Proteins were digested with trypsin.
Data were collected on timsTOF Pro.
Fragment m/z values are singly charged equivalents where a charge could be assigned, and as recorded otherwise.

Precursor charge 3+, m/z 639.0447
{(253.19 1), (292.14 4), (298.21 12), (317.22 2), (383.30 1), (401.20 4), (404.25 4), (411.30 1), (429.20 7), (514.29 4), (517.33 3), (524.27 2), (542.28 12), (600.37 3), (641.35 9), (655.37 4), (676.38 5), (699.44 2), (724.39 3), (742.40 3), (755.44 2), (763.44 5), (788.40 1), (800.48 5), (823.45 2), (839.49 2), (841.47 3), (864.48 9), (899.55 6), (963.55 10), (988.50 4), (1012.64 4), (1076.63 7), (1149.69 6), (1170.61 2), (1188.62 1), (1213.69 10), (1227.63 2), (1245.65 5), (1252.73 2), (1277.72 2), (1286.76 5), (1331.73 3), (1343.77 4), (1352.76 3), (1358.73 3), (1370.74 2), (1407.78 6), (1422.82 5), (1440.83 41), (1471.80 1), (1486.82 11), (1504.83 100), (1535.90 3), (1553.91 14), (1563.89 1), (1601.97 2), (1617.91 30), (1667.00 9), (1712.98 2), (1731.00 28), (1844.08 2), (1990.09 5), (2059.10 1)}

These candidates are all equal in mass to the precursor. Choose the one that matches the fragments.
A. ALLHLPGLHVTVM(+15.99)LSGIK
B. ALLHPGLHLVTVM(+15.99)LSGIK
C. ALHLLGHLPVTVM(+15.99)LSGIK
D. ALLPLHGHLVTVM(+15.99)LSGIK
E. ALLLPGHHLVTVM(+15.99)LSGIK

(E)

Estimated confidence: 0.99
Fragment matches:
- 292.14: int(PGH)
- 298.21: b3
- 317.22: y3
- 383.30: a4
- 404.25: y4
- 411.30: b4
- 429.20: int(PGHH)
- 517.33: y5
- 542.28: int(PGHHL)
- 600.37: y6-CH4SO
- 641.35: int(PGHHLV)
- 699.44: y7-CH4SO
- 763.44: y7
- 800.48: y8-CH4SO
- 839.49: b8
- 864.48: y8
- 899.55: y9-CH4SO
- 963.55: y9
- 1012.64: y10-CH4SO
- 1076.63: y10
- 1149.69: y11-CH4SO
- 1213.69: y11
- 1286.76: y12-CH4SO
- 1343.77: y13-CH4SO
- 1407.78: y13
- 1440.83: y14-CH4SO
- 1486.82: y14-H2O
- 1504.83: y14
- 1553.91: y15-CH4SO
- 1617.91: y15
- 1667.00: y16-CH4SO
- 1712.98: y16-H2O
- 1731.00: y16
- 1844.08: y17